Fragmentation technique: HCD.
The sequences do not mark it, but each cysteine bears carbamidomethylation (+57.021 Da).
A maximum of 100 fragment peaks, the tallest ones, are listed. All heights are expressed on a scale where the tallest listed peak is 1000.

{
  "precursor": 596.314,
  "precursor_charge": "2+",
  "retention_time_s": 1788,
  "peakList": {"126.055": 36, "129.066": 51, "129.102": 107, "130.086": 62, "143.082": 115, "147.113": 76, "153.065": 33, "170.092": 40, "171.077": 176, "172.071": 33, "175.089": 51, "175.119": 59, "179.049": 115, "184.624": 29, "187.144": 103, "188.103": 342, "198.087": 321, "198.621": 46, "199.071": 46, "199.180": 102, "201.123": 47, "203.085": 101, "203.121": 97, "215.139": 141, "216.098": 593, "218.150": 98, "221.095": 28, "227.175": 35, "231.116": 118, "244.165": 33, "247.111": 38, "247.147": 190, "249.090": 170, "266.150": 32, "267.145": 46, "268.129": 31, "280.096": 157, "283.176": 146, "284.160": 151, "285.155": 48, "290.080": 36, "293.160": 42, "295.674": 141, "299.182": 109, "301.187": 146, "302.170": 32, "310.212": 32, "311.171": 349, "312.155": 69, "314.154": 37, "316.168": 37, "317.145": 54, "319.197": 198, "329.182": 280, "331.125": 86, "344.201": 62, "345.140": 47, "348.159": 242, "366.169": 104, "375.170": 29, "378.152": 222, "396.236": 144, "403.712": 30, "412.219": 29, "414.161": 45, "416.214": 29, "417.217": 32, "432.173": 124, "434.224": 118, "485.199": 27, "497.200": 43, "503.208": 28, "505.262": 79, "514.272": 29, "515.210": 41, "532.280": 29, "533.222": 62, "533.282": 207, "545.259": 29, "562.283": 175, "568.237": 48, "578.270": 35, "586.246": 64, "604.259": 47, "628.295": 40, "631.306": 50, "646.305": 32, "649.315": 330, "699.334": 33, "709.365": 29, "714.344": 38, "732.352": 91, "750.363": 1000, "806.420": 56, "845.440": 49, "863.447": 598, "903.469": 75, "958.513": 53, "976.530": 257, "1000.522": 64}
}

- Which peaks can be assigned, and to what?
  147.113: y1+
218.150: y2+
319.197: y3+
434.224: y4+
505.262: y5+
562.283: y6+
649.315: y7+
750.363: y8+
863.447: y9+
976.530: y10+
216.098: b2+
329.182: b3+
129.102: y1-H2O+
130.086: y1-NH3+
201.123: y2-NH3+
302.170: y3-NH3+
416.214: y4-H2O+
545.259: y6-NH3+
631.306: y7-H2O+
732.352: y8-H2O+
845.440: y9-H2O+
958.513: y10-H2O+
198.087: b2-H2O+
199.071: b2-NH3+
311.171: b3-H2O+
312.155: b3-NH3+
188.103: a2+
301.187: a3+
129.066: int. GA
187.144: int. TL-CO
199.180: int. LI-CO
215.139: int. TL
227.175: int. LI
317.145: int. TSGA
331.125: int. SGAD
345.140: int. GADT

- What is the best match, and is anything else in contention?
  NTLITSGADTAK, firm, 99%

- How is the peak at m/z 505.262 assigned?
  m/z 505.262: y5+, the last 5 residues (ADTAK), charge 1+.